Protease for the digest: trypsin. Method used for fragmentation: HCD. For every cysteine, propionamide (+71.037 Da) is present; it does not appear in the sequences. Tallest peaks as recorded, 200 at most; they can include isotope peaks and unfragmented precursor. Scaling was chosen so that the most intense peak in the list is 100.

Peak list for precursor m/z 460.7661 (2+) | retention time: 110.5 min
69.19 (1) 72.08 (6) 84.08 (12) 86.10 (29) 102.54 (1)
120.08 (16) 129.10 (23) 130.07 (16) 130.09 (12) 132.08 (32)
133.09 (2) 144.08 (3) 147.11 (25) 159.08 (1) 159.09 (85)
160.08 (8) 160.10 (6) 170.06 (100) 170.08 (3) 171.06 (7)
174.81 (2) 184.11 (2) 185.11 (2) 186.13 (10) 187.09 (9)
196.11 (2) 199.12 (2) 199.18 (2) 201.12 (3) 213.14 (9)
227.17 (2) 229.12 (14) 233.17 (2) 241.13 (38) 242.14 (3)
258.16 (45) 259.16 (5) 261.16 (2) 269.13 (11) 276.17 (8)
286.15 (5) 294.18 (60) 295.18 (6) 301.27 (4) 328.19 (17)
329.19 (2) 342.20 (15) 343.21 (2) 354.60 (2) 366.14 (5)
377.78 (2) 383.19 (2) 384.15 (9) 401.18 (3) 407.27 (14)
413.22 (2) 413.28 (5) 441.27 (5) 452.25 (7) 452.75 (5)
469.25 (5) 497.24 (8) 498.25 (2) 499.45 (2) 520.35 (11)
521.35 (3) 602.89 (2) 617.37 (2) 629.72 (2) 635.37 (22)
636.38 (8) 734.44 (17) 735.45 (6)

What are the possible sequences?
WVDLIFK (prob. 99%)

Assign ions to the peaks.
immonium V (72.08), immonium K-NH3 (84.08), immonium L/I (86.10), immonium F (120.08), y1-H2O (129.10), y1-NH3 (130.09), y1 (147.11), immonium W (159.09), immonium W M+1 (160.10), internal LI-CO (199.18), internal DL-CO (201.12), internal LI (227.17), internal DL (229.12), internal IF-CO (233.17), a2 (258.16), a2 M+1 (259.16), internal IF (261.16), y2-H2O (276.17), b2 (286.15), y2 (294.18), y2 M+1 (295.18), internal VDL (328.19), internal VDL M+1 (329.19), internal DLI (342.20), internal DLI M+1 (343.21), b3 (401.18), y3 (407.27), internal VDLI (441.27), precursor-NH3^2 (452.25), precursor-NH3^2 M+1 (452.75), y4 (520.35), y4 M+1 (521.35), y5-H2O (617.37), y5 (635.37), y5 M+1 (636.38), y6 (734.44), y6 M+1 (735.45)